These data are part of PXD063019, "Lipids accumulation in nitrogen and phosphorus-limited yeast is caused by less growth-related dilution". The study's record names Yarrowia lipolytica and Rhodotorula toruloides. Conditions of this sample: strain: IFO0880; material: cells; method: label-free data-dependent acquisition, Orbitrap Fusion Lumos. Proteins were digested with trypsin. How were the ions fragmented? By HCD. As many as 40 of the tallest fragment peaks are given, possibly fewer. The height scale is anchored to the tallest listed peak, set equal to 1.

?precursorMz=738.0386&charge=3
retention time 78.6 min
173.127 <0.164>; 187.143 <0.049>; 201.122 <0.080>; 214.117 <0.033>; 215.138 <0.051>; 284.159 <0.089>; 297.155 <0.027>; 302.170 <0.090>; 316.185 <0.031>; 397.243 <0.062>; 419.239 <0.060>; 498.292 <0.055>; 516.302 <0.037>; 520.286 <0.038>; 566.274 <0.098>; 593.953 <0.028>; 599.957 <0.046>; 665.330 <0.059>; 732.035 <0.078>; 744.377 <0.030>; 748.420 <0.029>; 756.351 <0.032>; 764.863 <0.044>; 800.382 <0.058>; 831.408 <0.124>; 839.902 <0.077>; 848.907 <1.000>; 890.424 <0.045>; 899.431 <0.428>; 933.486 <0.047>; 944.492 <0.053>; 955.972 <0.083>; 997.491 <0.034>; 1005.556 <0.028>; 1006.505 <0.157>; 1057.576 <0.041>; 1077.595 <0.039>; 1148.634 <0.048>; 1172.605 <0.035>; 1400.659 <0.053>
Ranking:
1) SLTLTPAQC(nem)DLISSHTPFR [99%]
Modifications: N-ethylmaleimide on C9
Molecular formula: C97H154N26O31S
Matched intensity: 88%
Bonds covered: 14 of 18
From protein: FGENESH: predicted gene_16.144 protein (FGENESH: predicted gene_16.144, A0A0K3CRC9)
Residues: 19-37
Organism: Rhodotorula toruloides
Neutral mass: 2211.094 Da
Residues whose order the peaks leave open: S1-L2, S14-H15, P17-R19
Fragment assignments: y14++ at 848.907; y15++ at 899.431; a2 at 173.127; y17++ at 1006.505; y7 at 831.408; b3 at 302.170; b3-H2O at 284.159; y16++ at 955.972; b2 at 201.122; parent-H2O+++ at 732.035; y14-H2O++ at 839.902; b4-H2O at 397.243; y3 at 419.239; y13++ at 800.382; b5-H2O at 498.292; y8 at 944.492; y11 at 1400.659; int LT at 215.138; int LT-CO at 187.143; y15-H2O++ at 890.424; y12++ at 764.863; y9 at 1057.576; y4 at 520.286; b5 at 516.302; y10 at 1172.605; y17-H2O++ at 997.491; y12-NH3++ at 756.351; int TLT at 316.185; y6 at 744.377; int PAQ at 297.155